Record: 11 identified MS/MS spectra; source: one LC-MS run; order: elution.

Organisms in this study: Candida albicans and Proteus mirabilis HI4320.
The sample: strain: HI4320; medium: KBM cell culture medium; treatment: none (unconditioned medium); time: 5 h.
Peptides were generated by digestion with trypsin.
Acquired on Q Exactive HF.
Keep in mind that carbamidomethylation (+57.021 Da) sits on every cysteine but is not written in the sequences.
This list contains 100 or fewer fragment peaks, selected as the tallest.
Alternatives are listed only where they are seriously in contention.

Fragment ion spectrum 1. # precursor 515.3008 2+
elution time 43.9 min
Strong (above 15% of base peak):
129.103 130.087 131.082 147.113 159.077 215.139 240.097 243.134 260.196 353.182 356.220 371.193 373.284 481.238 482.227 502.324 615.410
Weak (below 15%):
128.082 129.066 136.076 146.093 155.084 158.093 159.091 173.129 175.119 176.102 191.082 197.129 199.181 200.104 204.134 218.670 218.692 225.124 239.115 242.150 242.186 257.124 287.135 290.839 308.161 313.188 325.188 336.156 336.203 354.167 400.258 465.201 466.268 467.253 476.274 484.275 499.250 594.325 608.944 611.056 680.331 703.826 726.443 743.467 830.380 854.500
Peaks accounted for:
ion	m/z
y1	147.113
y2	260.196
y3	373.284
y4	502.324
y5	615.410
y6	743.467
b2	159.077
b3	287.135
y1-H2O	129.103
y1-NH3	130.087
y2-H2O	242.186
y6-NH3	726.443
y7-NH3	854.500
a2	131.082
int QLE-H2O	353.182
int LEI	356.220
int QLE	371.193
int QLEI	484.275
int QQLE	499.250
Peptide call: SAQQLEIIK
Certainty: 0.99
Runners-up: n/a
Species: Proteus mirabilis

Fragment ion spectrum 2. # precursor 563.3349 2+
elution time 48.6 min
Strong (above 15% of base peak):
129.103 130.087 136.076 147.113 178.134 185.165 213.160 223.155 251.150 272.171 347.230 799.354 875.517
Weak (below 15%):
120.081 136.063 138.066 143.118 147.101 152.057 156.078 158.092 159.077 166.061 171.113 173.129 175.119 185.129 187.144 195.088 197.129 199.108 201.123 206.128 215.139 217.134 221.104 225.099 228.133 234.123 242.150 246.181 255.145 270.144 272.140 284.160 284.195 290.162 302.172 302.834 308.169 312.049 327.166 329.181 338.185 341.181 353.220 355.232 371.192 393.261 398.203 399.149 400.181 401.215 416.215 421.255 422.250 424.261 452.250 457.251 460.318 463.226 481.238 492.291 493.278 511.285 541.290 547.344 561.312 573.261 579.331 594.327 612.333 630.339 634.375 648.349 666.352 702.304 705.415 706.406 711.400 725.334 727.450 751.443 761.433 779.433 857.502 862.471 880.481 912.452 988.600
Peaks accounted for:
ion	m/z
y1	147.113
y2	246.181
y3	347.230
y4	460.318
y5	547.344
y6	634.375
y7	705.415
y9	875.517
y10	988.600
b2	251.150
b3	308.169
b4	421.255
b5	492.291
b6	579.331
b6^2+	290.162
b7	666.352
b8	779.433
b9	880.481
y1-H2O	129.103
y1-NH3	130.087
y9-H2O	857.502
b6-H2O	561.312
b7-H2O	648.349
b8-H2O	761.433
b9-H2O	862.471
a2	223.155
a4	393.261
a8	751.443
int LG-CO	143.118
int AS	159.077
int LG	171.113
int SL-CO	173.129
int LA	185.129
int LT-CO	187.144
int LT-H2O	197.129
int SL	201.123
int LT	215.139
int GLA	242.150
int SLT-H2O	284.160
int LGL	284.195
int SLT	302.172
int GLAS	329.181
int LGLA	355.232
Peptide call: HLGLASSLTVK
Certainty: 0.99
Runners-up: n/a
Likely interfering peptide: IVLPEGDEPR (2+), giving y1 175.119, b2 213.160, y2 272.171, y3 401.215, y5 573.261, y6 702.304, y7 799.354

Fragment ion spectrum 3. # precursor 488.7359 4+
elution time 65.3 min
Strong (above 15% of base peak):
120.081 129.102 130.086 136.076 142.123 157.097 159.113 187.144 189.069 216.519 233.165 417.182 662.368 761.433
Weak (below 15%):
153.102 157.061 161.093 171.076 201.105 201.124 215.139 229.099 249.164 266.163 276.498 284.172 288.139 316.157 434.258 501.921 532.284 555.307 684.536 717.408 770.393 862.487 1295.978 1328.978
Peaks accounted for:
ion	m/z
y2	284.172
y4	532.284
y6	770.393
b2	189.069
b3	288.139
b4	417.182
y1-H2O	129.102
y1-NH3	130.086
y2-H2O	266.163
immonium F	120.081
immonium Y	136.076
Peptide call: MGVEIYSVSTDTHFTHK
Certainty: 0.90
Runners-up: n/a
Species: Proteus mirabilis

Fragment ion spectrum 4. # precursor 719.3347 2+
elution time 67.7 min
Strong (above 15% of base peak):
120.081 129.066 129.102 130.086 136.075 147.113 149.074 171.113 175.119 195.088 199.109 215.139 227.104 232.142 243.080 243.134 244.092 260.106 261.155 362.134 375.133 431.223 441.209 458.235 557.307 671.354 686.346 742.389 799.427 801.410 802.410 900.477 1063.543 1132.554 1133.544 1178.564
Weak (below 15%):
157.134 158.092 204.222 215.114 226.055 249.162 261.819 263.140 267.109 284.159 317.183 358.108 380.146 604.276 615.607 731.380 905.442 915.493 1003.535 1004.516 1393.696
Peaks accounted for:
ion	m/z
y1	175.119
y2	232.142
y4	458.235
y5	557.307
y6	686.346
y7	799.427
y8	900.477
y9	1063.543
y10	1178.564
b2	260.106
b3	375.133
y1-NH3	158.092
y2-NH3	215.114
y4-NH3	441.209
b2-NH3	243.080
b3-NH3	358.108
int PE-CO	199.109
int TL	215.139
int PE	227.104
int LE	243.134
int QD	244.092
int DYT-H2O	362.134
int DYT	380.146
immonium Y	136.075
Peptide call: MQDYTLEVPEGR
Certainty: 0.99
Runners-up: n/a
Species: Proteus mirabilis

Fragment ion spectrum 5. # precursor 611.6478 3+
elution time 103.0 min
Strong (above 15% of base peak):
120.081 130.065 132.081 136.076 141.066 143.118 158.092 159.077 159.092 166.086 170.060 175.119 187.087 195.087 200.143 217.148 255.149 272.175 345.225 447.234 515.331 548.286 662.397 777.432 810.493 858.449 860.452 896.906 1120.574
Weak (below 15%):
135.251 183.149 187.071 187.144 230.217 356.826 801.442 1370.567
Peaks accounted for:
ion	m/z
y1	175.119
y3	345.225
y5	515.331
y6	662.397
y7	777.432
y11	1120.574
b2	187.071
y1-NH3	158.092
a2	159.077
immonium F	120.081
immonium Y	136.076
Peptide call: GEYLIHGTNADFGIGLR
Certainty: 0.90
Runners-up: n/a
Species: Proteus mirabilis

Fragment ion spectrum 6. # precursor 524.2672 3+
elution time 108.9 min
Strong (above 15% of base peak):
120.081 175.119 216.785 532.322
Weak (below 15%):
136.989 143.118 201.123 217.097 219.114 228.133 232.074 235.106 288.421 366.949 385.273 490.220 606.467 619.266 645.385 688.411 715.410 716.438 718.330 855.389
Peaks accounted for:
ion	m/z
y1	175.119
y5	619.266
y6	718.330
y7	855.389
b4	490.220
a2	235.106
int LN	228.133
immonium F	120.081
Peptide call: FDLNIIHVEAEDR
Certainty: 0.90
Runners-up: n/a
Species: Proteus mirabilis

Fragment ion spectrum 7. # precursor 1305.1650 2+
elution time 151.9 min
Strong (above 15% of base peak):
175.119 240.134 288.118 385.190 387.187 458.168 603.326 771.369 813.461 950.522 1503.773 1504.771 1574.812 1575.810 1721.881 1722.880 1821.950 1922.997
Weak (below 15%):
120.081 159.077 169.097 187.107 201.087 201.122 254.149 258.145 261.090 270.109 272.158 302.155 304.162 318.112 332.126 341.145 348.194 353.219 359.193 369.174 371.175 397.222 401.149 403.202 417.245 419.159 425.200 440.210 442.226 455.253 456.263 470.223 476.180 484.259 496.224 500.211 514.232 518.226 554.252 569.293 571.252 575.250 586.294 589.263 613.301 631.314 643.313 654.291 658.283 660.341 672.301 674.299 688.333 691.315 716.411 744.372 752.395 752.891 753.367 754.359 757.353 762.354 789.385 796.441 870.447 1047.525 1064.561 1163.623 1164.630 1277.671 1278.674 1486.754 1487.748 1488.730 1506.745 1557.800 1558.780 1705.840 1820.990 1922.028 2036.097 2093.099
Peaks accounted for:
ion	m/z
y1	175.119
y2	304.162
y3	417.245
y4	603.326
y5	716.411
y6	813.461
y7	950.522
y8	1064.561
y9	1163.623
y10	1277.671
y12	1503.773
y12^2+	752.395
y13	1574.812
y14	1721.881
b2	187.107
b3	258.145
b4	387.187
b5	518.226
b6	575.250
b7	688.333
b8	789.385
y4-NH3	586.294
y6-NH3	796.441
y8-NH3	1047.525
y12-NH3	1486.754
y13-NH3	1557.800
b2-H2O	169.097
b3-H2O	240.134
b4-H2O	369.174
b5-H2O	500.211
b8-H2O	771.369
b9-H2O	870.447
a4	359.193
a7	660.341
int SA	159.077
int AE	201.087
int TV	201.122
int GLT-H2O	254.149
int EM	261.090
int SAE-H2O	270.109
int GLT	272.158
int SAE	288.118
int MGL	302.155
int EMG	318.112
int AEM	332.126
int PEN	341.145
int TVF	348.194
int PLW	397.222
int MGLT	403.202
int SAEM	419.159
int PENVNH	691.315
immonium F	120.081
y12^2+ 13C	752.891
y9 13C	1164.630
y10 13C	1278.674
y12-NH3 13C	1487.748
y12 13C	1504.771
y13 13C	1575.810
Peptide call: VSAEMGLTVFAPENVNHPLWIER
Certainty: 0.99
Runners-up: n/a
Species: Proteus mirabilis

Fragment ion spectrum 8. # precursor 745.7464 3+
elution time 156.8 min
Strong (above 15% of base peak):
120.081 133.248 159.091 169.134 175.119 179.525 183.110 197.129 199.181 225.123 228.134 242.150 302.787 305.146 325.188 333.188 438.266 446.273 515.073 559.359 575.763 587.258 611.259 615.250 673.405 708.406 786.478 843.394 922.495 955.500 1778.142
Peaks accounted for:
ion	m/z
y1	175.119
y3	333.188
y4	446.273
y5	559.359
y6	673.405
y7	786.478
b5	615.250
a5	587.258
int PNL	325.188
immonium F	120.081
Peptide call: SENFHILLLNGPNLNLLGTR
Certainty: 0.90
Runners-up: n/a
Species: Proteus mirabilis

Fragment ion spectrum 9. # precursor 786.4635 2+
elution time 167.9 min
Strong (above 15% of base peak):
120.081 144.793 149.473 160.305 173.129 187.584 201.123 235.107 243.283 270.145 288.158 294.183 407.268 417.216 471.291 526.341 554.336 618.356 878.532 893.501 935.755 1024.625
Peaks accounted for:
ion	m/z
y4	471.291
y5	618.356
y9	1024.625
b2	201.123
b3	288.158
b3-H2O	270.145
b4-H2O	417.216
a2	173.129
int SF	235.107
int PPV	294.183
int IPPV	407.268
int PPVLF	554.336
immonium F	120.081
Peptide call: SISFIPPVLFPNLK
Certainty: 0.90
Runners-up: n/a
Species: Proteus mirabilis

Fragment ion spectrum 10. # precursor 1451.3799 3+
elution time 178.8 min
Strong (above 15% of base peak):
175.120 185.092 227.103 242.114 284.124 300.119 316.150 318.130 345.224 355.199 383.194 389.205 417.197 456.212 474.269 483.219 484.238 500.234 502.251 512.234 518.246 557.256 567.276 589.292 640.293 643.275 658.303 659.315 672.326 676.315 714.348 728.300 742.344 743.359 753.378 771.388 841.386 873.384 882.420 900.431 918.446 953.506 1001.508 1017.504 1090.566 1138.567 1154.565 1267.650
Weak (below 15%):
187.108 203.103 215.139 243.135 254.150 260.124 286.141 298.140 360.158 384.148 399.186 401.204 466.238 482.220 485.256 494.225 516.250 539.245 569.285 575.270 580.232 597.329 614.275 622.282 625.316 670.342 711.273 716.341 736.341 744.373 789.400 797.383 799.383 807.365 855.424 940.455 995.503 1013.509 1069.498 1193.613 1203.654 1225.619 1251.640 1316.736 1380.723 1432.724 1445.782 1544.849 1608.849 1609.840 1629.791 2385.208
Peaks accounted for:
ion	m/z
y1	175.120
y3	345.224
y4	474.269
y5	589.292
y6	736.341
y7	807.365
y9	1017.504
y10	1154.565
y11	1267.650
y12	1380.723
y14	1608.849
y19^2+	1090.566
b2	203.103
b3	318.130
b4	417.197
b5	518.246
b6	575.270
b7	676.315
b8	789.400
b9	918.446
y5-H2O^2+	286.141
y6-NH3^2+	360.158
y9-CH4SO	953.506
y11-CH4SO	1203.654
y11-H2O^2+	625.316
y12-CH4SO	1316.736
y13-CH4SO	1445.782
y14-CH4SO	1544.849
b2-H2O	185.092
b3-H2O	300.119
b4-H2O	399.186
b5-H2O	500.234
b6-H2O	557.256
b7-H2O	658.303
b8-H2O	771.388
b9-H2O	900.431
b10-H2O	1013.509
a4	389.205
int TGT-H2O	242.114
int TGT	260.124
int PEG	284.124
int TDV-H2O	298.140
int TDV	316.150
int PEGV	383.194
int GTIE	401.204
int PGDNV	483.219
int PEGVE	512.234
int PEGVEM	643.275
y14 13C	1609.840
Peptide call: TTDVTGTIELPEGVEMVMPGDNVNMIVELIHPIAM(+15.99)DEGLR
Certainty: 0.99
Runners-up: n/a
Species: Proteus mirabilis

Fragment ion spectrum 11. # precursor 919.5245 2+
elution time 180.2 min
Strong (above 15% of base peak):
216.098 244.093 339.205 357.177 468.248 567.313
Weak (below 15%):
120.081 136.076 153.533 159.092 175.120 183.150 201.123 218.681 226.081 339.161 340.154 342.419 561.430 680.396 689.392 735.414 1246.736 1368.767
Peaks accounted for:
ion	m/z
y6	689.392
b2	244.093
b3	357.177
b5	567.313
b6	680.396
b2-H2O	226.081
b3-H2O	339.161
b3-NH3	340.154
a2	216.098
int IS	201.123
int PLQ	339.205
int PLQE	468.248
immonium W	159.092
Peptide call: NELIPLQEVISVLGWK
Certainty: 0.90
Runners-up: n/a
Species: Proteus mirabilis